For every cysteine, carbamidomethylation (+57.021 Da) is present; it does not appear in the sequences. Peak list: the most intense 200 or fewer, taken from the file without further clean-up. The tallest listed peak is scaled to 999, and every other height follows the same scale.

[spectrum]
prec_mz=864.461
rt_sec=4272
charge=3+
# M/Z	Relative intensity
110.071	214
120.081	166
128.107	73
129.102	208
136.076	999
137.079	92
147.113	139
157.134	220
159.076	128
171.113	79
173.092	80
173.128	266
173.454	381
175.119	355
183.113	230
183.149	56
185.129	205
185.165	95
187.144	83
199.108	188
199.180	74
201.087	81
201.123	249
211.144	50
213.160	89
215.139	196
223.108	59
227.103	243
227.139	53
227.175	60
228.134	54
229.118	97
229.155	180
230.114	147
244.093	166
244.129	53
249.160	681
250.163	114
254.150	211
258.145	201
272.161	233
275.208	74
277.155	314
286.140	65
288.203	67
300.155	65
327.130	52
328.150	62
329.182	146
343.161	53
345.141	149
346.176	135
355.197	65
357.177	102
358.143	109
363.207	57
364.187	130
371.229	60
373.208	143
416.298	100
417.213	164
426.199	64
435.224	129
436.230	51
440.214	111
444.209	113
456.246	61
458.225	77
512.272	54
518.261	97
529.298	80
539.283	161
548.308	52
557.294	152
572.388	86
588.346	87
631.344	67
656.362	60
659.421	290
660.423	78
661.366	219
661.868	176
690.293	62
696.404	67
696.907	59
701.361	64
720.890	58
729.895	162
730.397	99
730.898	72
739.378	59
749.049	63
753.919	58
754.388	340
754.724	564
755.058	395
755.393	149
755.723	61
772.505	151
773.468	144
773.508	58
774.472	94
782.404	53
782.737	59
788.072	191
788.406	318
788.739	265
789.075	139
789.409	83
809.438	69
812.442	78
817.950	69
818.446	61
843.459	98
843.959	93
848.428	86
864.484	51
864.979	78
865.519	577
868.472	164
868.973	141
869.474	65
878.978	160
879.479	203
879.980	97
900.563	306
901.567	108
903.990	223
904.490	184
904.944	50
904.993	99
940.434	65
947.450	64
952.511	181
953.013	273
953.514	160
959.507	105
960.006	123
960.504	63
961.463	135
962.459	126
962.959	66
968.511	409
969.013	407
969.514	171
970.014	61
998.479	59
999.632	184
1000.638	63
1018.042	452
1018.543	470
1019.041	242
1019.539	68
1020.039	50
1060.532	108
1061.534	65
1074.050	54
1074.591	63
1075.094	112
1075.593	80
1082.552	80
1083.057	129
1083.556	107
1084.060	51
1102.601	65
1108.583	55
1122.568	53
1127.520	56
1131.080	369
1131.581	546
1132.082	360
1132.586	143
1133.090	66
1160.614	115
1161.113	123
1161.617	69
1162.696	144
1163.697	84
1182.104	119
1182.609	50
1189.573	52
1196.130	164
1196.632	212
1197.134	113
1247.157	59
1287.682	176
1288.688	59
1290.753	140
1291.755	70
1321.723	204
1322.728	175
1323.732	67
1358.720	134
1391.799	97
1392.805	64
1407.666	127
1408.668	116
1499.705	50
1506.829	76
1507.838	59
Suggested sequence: VTAGDLVEATQDTGAYVQISGVLKR (almost certain, 99%)
Modifications: none; Matched intensity: 40%; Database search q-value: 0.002; Precursor neutral mass: 2590.361 Da; Specificity: one end was not made by the enzyme
Annotated peaks: Imm-Y 136.076; Imm-Y isotope 137.079; a2 173.128; y1 175.119; b2-H2O 183.113; b2 201.123; internal TAG 230.114; internal AGD 244.093; internal SGV 244.129; b3-H2O 254.150; internal ISG 258.145; b3 272.161; internal GDL 286.140; internal VEA 300.155; internal TQD-H2O 327.130; b4 329.182; internal TQD 345.141; internal AGDL 357.177; y3 416.298; b5-H2O 426.199; b5 444.209; a6 529.298; b6-H2O 539.283; b6 557.294; y5 572.388; b7 656.362; y6 659.421; y6 isotope 660.423; y13++ 696.404; y13++ isotope 696.907; y14++ 753.919; y7 772.505; y7 isotope 773.508; y15-NH3++ 809.438; y15++ 817.950; y15++ isotope 818.446; y16++ 868.472; y16++ isotope 868.973; y16++ 2nd isotope 869.474; y8 900.563; y8 isotope 901.567; y17++ 903.990; y17++ isotope 904.490; y17++ 2nd isotope 904.993; y18-H2O++ 959.507; y18-H2O++ isotope 960.006; y18-H2O++ 2nd isotope 960.504; y18++ 968.511; y18++ isotope 969.013; y18++ 2nd isotope 969.514; y18++ 3rd isotope 970.014; y9 999.632; y9 isotope 1000.638; y19++ 1018.042; y19++ isotope 1018.543; y19++ 2nd isotope 1019.041; y19++ 3rd isotope 1019.539; y20++ 1074.591; y20++ isotope 1075.094; y20++ 2nd isotope 1075.593; y22++ 1160.614; y22++ isotope 1161.113; y22++ 2nd isotope 1161.617; y10 1162.696; y10 isotope 1163.697; y23++ 1196.130; y23++ isotope 1196.632; y23++ 2nd isotope 1197.134; y12 1290.753; y12 isotope 1291.755; y13 1391.799; y13 isotope 1392.805; y14 1506.829; y14 isotope 1507.838

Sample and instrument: Species listed for the study: Sulfurospirillum multivorans and Sulfurospirillum cavolei NBRC 109482. The sample: material: cells; extract: crude extract, short SDS gel cleanup. Proteins were digested with trypsin. MS instrument: Orbitrap Fusion | fragmentation: HCD.